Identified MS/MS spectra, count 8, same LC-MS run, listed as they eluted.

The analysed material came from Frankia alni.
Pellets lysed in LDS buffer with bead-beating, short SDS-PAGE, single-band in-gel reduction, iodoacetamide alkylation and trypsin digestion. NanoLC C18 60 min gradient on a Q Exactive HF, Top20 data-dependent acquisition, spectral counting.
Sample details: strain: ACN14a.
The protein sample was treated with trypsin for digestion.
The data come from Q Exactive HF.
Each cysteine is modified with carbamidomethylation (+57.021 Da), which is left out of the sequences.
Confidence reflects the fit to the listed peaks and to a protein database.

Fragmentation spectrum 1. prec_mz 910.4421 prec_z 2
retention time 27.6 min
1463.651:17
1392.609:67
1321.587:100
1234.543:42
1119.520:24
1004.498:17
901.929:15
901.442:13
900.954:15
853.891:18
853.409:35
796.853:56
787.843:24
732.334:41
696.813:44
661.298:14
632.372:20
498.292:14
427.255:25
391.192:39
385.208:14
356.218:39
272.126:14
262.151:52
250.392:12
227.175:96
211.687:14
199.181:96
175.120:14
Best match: LLEAASDDEQDKIESR picked at isotope +1 (confidence 0.99)
Marked peaks: 175.12 -> y1 | 199.18 -> a2 | 227.18 -> b2 | 262.15 -> y2 | 272.13 -> internal EAA | 356.22 -> b3 | 385.21 -> internal LEAA | 391.19 -> y3 | 427.26 -> b4 | 498.29 -> b5 | 632.37 -> y5 | 661.30 -> y11^2 | 696.81 -> y12^2 | 732.33 -> y13^2 | 787.84 -> y14-18^2 | 796.85 -> y14^2 | 1004.50 -> y8 | 1119.52 -> y9 | 1234.54 -> y10 | 1321.59 -> y11 | 1392.61 -> y12 | 1463.65 -> y13

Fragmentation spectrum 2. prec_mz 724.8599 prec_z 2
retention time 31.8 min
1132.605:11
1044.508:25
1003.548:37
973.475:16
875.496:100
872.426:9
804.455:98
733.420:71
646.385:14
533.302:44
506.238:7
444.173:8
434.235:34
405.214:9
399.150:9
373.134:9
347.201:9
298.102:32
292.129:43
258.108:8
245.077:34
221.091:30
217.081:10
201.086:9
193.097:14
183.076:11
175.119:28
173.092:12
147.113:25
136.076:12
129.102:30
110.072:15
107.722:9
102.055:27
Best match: EADEQAASIVSTAR picked at isotope +1 (confidence 0.99)
Marked peaks: 102.06 -> a1 | 173.09 -> a2 | 175.12 -> y1 | 183.08 -> b2-18 | 201.09 -> b2 | 217.08 -> internal DE-28 | 245.08 -> internal DE | 258.11 -> internal EQ | 298.10 -> b3-18 | 347.20 -> y3 | 373.13 -> internal DEQ | 434.24 -> y4 | 444.17 -> internal ADEQ | 533.30 -> y5 | 646.39 -> y6 | 733.42 -> y7 | 804.46 -> y8 | 875.50 -> y9 | 1003.55 -> y10 | 1132.61 -> y11

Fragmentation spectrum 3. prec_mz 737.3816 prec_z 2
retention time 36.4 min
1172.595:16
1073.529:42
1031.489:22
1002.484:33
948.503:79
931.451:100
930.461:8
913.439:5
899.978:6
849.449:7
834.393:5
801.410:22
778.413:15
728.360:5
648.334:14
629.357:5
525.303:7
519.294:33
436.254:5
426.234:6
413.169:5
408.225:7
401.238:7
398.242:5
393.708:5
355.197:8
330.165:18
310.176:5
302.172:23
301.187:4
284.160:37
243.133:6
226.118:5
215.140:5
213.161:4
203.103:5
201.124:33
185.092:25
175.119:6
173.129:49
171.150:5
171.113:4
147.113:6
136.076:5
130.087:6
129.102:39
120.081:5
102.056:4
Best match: TTVVAAPADEPAGFK (confidence 0.99)
Marked peaks: 102.06 -> immonium E | 120.08 -> immonium F | 129.10 -> y1-18 | 130.09 -> y1-17 | 147.11 -> y1 | 171.11 -> internal VA | 173.13 -> internal TV-28 | 185.09 -> b2-18 | 201.12 -> internal TV | 203.10 -> b2 | 226.12 -> internal PAG | 284.16 -> b3-18 | 302.17 -> b3 | 401.24 -> b4 | 413.17 -> internal PADE | 519.29 -> y5 | 525.30 -> b6-18 | 648.33 -> y6 | 834.39 -> y8 | 913.44 -> y9-18 | 931.45 -> y9 | 1002.48 -> y10 | 1073.53 -> y11 | 1172.60 -> y12

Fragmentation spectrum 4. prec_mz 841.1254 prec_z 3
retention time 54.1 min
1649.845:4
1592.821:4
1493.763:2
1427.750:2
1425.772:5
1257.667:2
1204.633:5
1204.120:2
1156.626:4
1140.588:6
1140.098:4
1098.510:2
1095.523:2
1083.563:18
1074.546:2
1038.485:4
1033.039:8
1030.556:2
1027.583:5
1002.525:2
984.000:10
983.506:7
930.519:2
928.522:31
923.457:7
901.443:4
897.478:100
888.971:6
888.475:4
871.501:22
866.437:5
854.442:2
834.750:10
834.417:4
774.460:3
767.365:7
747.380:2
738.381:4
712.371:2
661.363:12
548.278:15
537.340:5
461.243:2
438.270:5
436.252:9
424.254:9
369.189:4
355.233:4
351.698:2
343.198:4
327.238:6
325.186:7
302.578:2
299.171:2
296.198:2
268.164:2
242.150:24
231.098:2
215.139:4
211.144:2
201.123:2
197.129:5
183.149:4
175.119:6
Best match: IGALTVGDPRDPATEVGPLISSQAR picked at isotope +1 (confidence 0.99)
Marked peaks: 175.12 -> y1 | 183.15 -> internal PL-28 | 197.13 -> internal LT-18 | 201.12 -> internal TV | 211.14 -> internal PL | 215.14 -> internal LT | 231.10 -> internal TE | 242.15 -> b3 | 268.16 -> internal GPL | 327.24 -> a4 | 343.20 -> internal GALT | 355.23 -> b4 | 369.19 -> internal DPR | 436.25 -> y8^2 | 438.27 -> b5-18 | 461.24 -> y4 | 537.34 -> b6-18 | 548.28 -> y5 | 661.36 -> y6 | 738.38 -> b15-18^2 | 747.38 -> b15^2 | 774.46 -> y7 | 871.50 -> y8 | 888.48 -> y17-18^2 | 888.97 -> y17-17^2 | 897.48 -> y17^2 | 928.52 -> y9 | 983.51 -> y19^2 | 984.00 -> y19^2+i | 1027.58 -> y10 | 1030.56 -> b21^2 | 1033.04 -> y20^2 | 1074.55 -> y21-18^2 | 1083.56 -> y21^2 | 1140.10 -> y22^2 | 1156.63 -> y11 | 1204.12 -> y24^2 | 1257.67 -> y12 | 1425.77 -> y14 | 1493.76 -> b15 | 1592.82 -> b16 | 1649.85 -> b17

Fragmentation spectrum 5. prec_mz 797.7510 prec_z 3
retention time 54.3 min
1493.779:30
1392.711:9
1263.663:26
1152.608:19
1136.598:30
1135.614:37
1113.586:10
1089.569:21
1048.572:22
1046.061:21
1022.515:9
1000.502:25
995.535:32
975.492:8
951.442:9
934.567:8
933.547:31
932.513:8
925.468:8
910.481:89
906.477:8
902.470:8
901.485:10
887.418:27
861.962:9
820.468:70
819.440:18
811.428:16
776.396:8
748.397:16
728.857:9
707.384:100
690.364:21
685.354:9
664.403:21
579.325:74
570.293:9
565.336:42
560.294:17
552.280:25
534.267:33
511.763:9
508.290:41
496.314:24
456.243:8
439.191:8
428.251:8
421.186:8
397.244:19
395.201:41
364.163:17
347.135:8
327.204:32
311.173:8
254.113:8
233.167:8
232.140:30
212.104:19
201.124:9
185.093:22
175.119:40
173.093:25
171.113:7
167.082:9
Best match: GGPSTGLPTKTEQSDLLQALYGR picked at isotope +2 (confidence 0.99)
Marked peaks: 167.08 -> internal PS-18 | 171.11 -> internal GL | 175.12 -> y1 | 185.09 -> internal PS | 212.10 -> b3 | 232.14 -> y2 | 327.20 -> internal PTK | 395.20 -> y3 | 428.25 -> internal PTKT | 439.19 -> b6-18 | 456.24 -> internal PSTGL | 508.29 -> y4 | 552.28 -> b7-18 | 570.29 -> b7 | 579.33 -> y5 | 685.35 -> internal PTKTEQ | 690.36 -> y6-17 | 707.38 -> y6 | 728.86 -> b15^2 | 776.40 -> b16-18^2 | 811.43 -> y14^2 | 820.47 -> y7 | 861.96 -> y15^2 | 901.49 -> y16-18^2 | 910.48 -> y16^2 | 933.55 -> y8 | 995.54 -> y18^2 | 1046.06 -> y19^2 | 1048.57 -> y9 | 1089.57 -> y20^2 | 1135.61 -> y10 | 1263.66 -> y11 | 1392.71 -> y12 | 1493.78 -> y13

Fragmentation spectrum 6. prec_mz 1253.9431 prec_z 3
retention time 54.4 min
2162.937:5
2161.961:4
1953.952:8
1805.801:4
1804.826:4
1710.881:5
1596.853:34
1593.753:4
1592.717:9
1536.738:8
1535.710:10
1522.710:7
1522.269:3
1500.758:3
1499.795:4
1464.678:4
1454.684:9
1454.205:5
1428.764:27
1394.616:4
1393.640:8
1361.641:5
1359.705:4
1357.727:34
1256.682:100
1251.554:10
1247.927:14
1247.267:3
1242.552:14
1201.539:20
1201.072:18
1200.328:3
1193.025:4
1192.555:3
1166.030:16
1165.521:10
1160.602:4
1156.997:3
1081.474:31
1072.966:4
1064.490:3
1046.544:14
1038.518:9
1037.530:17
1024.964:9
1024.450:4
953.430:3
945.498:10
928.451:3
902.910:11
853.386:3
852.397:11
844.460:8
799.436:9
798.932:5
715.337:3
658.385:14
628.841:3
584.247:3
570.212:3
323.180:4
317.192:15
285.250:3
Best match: AADGTWLHGKPGSDAAGPDGGENPAATPLTTADLLDAAR picked at isotope +2 (confidence 0.85) / AADGTWLHGKPGSDAAGPDGGEN[Deamidated]PAATPLTTADLLDAAR picked at isotope +1 (confidence 0.15)
Marked peaks for the leading candidate: 317.19 -> y3 | 323.18 -> internal HGK | 570.21 -> internal PDGGEN | 584.25 -> b6-18 | 628.84 -> y12^2 | 658.39 -> y6 | 715.34 -> b7 | 798.93 -> y16^2 | 799.44 -> y16^2+i | 844.46 -> y8 | 852.40 -> b8 | 902.91 -> b19^2 | 945.50 -> y9 | 1024.45 -> b22^2 | 1046.54 -> y10 | 1072.97 -> b23-17^2 | 1081.47 -> b23^2 | 1157.00 -> b25-17^2 | 1165.52 -> b25^2 | 1166.03 -> b25^2+i | 1242.55 -> b27-18^2 | 1247.27 -> precursor-18^3 | 1251.55 -> b27^2 | 1256.68 -> y12 | 1357.73 -> y13 | 1393.64 -> b14 | 1428.76 -> y14 | 1464.68 -> b15 | 1499.80 -> y15 | 1535.71 -> b16 | 1592.72 -> b17 | 1596.85 -> y16 | 1710.88 -> y17 | 1804.83 -> b19 | 1953.95 -> y20 | 2161.96 -> b23

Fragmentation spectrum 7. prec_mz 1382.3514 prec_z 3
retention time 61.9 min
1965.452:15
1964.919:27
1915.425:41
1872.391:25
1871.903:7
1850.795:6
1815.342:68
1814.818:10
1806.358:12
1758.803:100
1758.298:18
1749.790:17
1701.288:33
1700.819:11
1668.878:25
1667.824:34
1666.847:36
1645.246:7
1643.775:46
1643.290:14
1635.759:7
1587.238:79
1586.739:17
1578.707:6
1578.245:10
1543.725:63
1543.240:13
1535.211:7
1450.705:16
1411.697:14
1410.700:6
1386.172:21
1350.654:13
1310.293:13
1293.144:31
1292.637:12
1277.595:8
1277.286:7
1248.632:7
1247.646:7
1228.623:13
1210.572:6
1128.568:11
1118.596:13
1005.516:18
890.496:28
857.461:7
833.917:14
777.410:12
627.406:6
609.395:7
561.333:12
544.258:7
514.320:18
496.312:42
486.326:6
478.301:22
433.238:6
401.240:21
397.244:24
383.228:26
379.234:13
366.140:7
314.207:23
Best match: TIVSLIDDLSGEEADETVRFGLDGAQ[Deamidated]YEIDLSEKNATK picked at isotope +2 (confidence 0.90)
Marked peaks: 314.21 -> b3 | 383.23 -> b4-18 | 401.24 -> b4 | 433.24 -> y4 | 486.33 -> a5 | 496.31 -> b5-18 | 514.32 -> b5 | 561.33 -> y5 | 609.40 -> b6-18 | 627.41 -> b6 | 777.41 -> y7 | 857.46 -> b8 | 890.50 -> y8 | 1005.52 -> y9 | 1118.60 -> y10 | 1128.57 -> y20^2 | 1228.62 -> y22^2 | 1247.65 -> y11 | 1293.14 -> y23^2 | 1310.29 -> y36^3 | 1350.65 -> y24^2 | 1386.17 -> y25^2 | 1410.70 -> y12 | 1411.70 -> y12+i | 1450.71 -> y26^2 | 1535.21 -> y28-17^2 | 1543.73 -> y28^2 | 1578.25 -> y29-18^2 | 1578.71 -> y29-17^2 | 1587.24 -> y29^2 | 1643.78 -> y30^2 | 1667.82 -> y15 | 1701.29 -> y31^2 | 1749.79 -> y32-18^2 | 1758.80 -> y32^2 | 1806.36 -> y33-18^2 | 1815.34 -> y33^2 | 1871.90 -> y34^2 | 1872.39 -> y34^2+i | 1915.43 -> y35^2 | 1964.92 -> y36^2

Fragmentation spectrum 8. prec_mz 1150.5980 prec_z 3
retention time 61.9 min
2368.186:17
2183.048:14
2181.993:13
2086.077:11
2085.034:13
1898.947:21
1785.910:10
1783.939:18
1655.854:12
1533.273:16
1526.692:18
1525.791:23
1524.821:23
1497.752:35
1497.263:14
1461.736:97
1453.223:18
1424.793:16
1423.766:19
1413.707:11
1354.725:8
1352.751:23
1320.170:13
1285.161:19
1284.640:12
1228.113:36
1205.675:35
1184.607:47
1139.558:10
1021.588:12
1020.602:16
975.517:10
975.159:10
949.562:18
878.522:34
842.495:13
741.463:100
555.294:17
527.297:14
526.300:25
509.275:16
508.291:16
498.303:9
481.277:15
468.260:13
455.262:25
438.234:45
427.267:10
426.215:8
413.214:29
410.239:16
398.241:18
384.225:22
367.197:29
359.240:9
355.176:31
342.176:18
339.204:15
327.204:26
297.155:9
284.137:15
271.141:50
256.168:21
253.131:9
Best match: QAALAAPWALSPWSVDQMTAFGQAAHPLTAALR picked at isotope +2 (confidence 0.99)
Marked peaks: 253.13 -> b3-18 | 256.17 -> internal AAL | 271.14 -> b3 | 284.14 -> internal PW | 327.20 -> internal AALA | 355.18 -> internal APW | 359.24 -> y3 | 367.20 -> b4-17 | 384.23 -> b4 | 426.22 -> internal AAPW | 427.27 -> a5 | 438.23 -> b5-17 | 455.26 -> b5 | 468.26 -> internal PWAL | 498.30 -> a6 | 508.29 -> b6-18 | 509.28 -> b6-17 | 526.30 -> b6 | 555.29 -> internal PWALS | 741.46 -> y7 | 878.52 -> y8 | 949.56 -> y9 | 1020.60 -> y10 | 1184.61 -> y22^2 | 1205.68 -> y12 | 1228.11 -> y23^2 | 1284.64 -> y24^2 | 1320.17 -> y25^2 | 1352.75 -> y13 | 1423.77 -> y14 | 1453.22 -> y27-17^2 | 1461.74 -> y27^2 | 1497.26 -> y28^2 | 1497.75 -> y28^2+i | 1524.82 -> y15 | 1655.85 -> y16 | 1783.94 -> y17 | 1898.95 -> y18 | 2085.03 -> y20 | 2368.19 -> y22